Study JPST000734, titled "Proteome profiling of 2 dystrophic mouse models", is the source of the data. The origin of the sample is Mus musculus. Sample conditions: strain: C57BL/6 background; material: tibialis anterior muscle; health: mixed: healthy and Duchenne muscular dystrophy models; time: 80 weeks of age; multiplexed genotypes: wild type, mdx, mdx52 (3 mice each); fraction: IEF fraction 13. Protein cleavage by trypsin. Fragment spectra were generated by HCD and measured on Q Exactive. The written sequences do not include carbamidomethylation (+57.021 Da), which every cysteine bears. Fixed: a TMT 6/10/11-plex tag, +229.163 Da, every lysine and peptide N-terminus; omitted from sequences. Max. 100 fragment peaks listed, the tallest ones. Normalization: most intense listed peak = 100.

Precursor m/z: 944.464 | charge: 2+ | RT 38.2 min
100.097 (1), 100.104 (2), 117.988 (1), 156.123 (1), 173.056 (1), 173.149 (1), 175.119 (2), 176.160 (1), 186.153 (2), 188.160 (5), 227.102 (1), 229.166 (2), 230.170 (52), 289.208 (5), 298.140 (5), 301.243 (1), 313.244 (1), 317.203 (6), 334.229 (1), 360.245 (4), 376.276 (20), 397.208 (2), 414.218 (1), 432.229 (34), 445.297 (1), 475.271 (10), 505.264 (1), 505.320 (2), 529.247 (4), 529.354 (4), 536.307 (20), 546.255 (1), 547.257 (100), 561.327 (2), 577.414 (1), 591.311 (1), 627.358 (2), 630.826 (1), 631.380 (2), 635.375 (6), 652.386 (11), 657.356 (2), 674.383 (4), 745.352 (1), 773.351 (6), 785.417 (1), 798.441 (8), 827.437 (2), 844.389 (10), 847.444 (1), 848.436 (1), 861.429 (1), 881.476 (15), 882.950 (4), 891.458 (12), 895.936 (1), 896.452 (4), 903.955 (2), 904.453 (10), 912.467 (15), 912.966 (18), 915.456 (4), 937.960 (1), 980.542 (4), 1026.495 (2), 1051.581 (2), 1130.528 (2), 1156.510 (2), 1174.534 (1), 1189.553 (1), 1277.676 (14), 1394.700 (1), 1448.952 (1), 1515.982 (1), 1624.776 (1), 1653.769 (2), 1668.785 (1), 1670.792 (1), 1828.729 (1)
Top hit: SDDPEAVM(ox)YVCK 99%
Theoretical neutral mass: 1886.9160 Da
Matched intensity: 72%
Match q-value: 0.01
Protein: 2-oxoglutarate dehydrogenase complex component E1 (Ogdh, Q60597)
Residues: 477-488
Organism: Mus musculus
Peptide ends: one end was not made by the enzyme
Order taken from the database: P4-E5, V7-M8
Explained peaks: 376.276 = y1 | 536.307 = y2 | 635.375 = y3 | 798.441 = y4 | 317.203 = b1 | 432.229 = b2 | 547.257 = b3 | 773.351 = b5 | 844.389 = b6 | 881.476 = y5-CH4SO | 980.542 = y6-CH4SO | 1051.581 = y7-CH4SO | 1277.676 = y9-CH4SO | 414.218 = b2-H2O | 529.247 = b3-H2O | 1026.495 = b8-CH4SO | 1189.553 = b9-CH4SO | 289.208 = a1 | 745.352 = a5 | 912.467 = precursor-CH4SO^2 | 227.102 = internal PE | 298.140 = internal PEA | 397.208 = internal PEAV | 230.170 = tag ion | 912.966 = precursor-CH4SO^2 M+1